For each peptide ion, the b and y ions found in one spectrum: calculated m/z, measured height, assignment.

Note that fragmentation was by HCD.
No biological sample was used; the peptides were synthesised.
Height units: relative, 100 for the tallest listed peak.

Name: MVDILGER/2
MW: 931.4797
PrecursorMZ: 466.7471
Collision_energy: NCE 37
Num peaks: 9
175.119 33 y(1)
231.116 15 b(2)
304.162 2 y(2)
346.143 19 b(3)
361.183 24 y(3)
474.267 35 y(4)
587.351 55 y(5)
702.378 100 y(6)
801.446 26 y(7)

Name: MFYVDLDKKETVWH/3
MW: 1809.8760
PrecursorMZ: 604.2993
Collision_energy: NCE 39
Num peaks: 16
156.077 100 y(1)
279.116 12 b(2)
342.156 17 y(2)
441.224 3 y(3)
442.180 2 b(3)
464.256 2 y(7)²⁺
542.272 3 y(4)
578.311 3 y(9)²⁺
635.825 2 y(10)²⁺
671.315 3 y(5)
685.359 2 y(11)²⁺
799.410 4 y(6)
927.505 3 y(7)
1042.532 2 y(8)
1155.616 1 y(9)
1270.643 1 y(10)

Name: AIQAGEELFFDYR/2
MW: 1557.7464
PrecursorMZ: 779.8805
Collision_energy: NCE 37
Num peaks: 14
175.119 16 y(1)
185.128 16 b(2)
313.187 18 b(3)
338.182 100 y(2)
384.224 2 b(4)
453.209 8 y(3)
600.278 11 y(4)
747.346 18 y(5)
860.430 15 y(6)
989.473 11 y(7)
1118.515 5 y(8)
1175.537 24 y(9)
1246.574 22 y(10)
1374.632 4 y(11)

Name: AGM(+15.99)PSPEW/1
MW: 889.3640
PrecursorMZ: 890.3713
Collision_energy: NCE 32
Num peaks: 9
205.097 4 y(1)
276.101 30 b(3)
334.140 5 y(2)
373.154 3 b(4)
431.193 100 y(3)
460.186 11 b(5)
518.225 10 y(4)
615.277 34 y(5)
686.281 3 b(7)

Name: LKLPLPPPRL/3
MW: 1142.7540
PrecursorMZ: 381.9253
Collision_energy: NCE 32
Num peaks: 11
226.665 1 b(4)²⁺
241.658 10 y(4)²⁺
242.186 13 b(2)
288.203 4 y(2)
290.184 18 y(5)²⁺
355.270 15 b(3)
385.256 28 y(3)
452.323 26 b(4)
482.309 100 y(4)
565.407 7 b(5)
579.361 72 y(5)

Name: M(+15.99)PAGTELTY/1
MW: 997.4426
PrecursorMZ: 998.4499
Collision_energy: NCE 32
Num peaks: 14
182.081 6 y(1)
245.095 100 b(2)
283.129 21 y(2)
316.133 71 b(3)
373.154 30 b(4)
396.213 4 y(3)
474.202 31 b(5)
525.255 3 y(4)
603.244 54 b(6)
626.303 2 y(5)
683.325 2 y(6)
716.328 21 b(7)
817.376 6 b(8)
851.415 14 y(8)

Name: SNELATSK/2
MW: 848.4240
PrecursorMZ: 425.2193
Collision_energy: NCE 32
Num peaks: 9
147.113 43 y(1)
202.082 58 b(2)
234.145 65 y(2)
331.125 12 b(3)
335.193 42 y(3)
406.230 100 y(4)
519.314 48 y(5)
648.356 46 y(6)
762.399 4 y(7)

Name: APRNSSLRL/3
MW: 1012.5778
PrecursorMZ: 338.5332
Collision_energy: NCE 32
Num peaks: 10
132.102 13 y(1)
169.097 7 b(2)
288.203 45 y(2)
401.287 44 y(3)
423.251 22 y(7)²⁺
439.241 11 b(4)
471.778 100 y(8)²⁺
488.319 36 y(4)
575.351 13 y(5)
689.394 22 y(6)

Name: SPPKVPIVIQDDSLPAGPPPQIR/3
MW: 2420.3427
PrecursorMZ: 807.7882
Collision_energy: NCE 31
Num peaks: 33
175.119 5 y(1)
185.092 8 b(2)
282.145 1 b(3)
288.203 1 y(2)
305.687 4 y(5)²⁺
354.214 12 y(6)²⁺
382.724 3 y(7)²⁺
409.760 3 b(8)²⁺
410.240 4 b(4)
466.769 27 y(9)²⁺
509.308 11 b(5)
513.314 7 y(4)
523.311 2 y(10)²⁺
530.332 2 b(10)²⁺
587.845 2 b(11)²⁺
610.367 13 y(5)
645.359 3 b(12)²⁺
688.875 3 b(13)²⁺
707.420 29 y(6)
719.445 6 b(7)
764.441 32 y(7)
818.513 14 b(8)
835.478 15 y(8)
931.598 9 b(9)
932.531 100 y(9)
1045.615 2 y(10)
1059.656 2 b(10)
1132.647 2 y(11)
1174.683 2 b(11)
1289.710 1 b(12)
1362.701 2 y(13)
1376.742 2 b(13)
1489.826 6 b(14)

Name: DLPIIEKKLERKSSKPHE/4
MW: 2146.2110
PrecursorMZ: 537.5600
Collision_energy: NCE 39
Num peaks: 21
148.060 100 y(1)
229.118 29 b(2)
285.119 38 y(2)
382.172 75 y(3)
484.767 10 y(8)²⁺
489.619 8 y(12)³⁺
510.267 4 y(4)
532.634 10 y(13)³⁺
549.289 6 y(9)²⁺
570.328 44 y(14)³⁺
605.831 37 y(10)²⁺
608.023 38 y(15)³⁺
640.374 43 y(16)³⁺
669.878 42 y(11)²⁺
684.331 10 y(6)
733.926 45 y(12)²⁺
798.447 54 y(13)²⁺
812.426 8 y(7)
854.989 67 y(14)²⁺
911.531 16 y(15)²⁺
1210.654 5 y(10)

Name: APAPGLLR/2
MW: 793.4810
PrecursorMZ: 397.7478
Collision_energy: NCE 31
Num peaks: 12
169.097 41 b(2)
175.119 7 y(1)
240.134 7 b(3)
278.184 40 y(5)²⁺
288.203 1 y(2)
313.703 2 y(6)²⁺
362.229 4 y(7)²⁺
401.287 2 y(3)
458.309 15 y(4)
555.361 100 y(5)
626.398 39 y(6)
723.451 7 y(7)

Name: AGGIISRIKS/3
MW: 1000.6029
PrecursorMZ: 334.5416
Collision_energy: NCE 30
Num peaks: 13
106.050 9 y(1)
129.066 17 b(2)
186.087 3 b(3)
234.145 8 y(2)
295.685 2 y(5)²⁺
352.227 17 y(6)²⁺
408.769 4 y(7)²⁺
437.279 3 y(8)²⁺
465.790 3 y(9)²⁺
503.330 11 y(4)
590.362 80 y(5)
703.446 100 y(6)
816.530 5 y(7)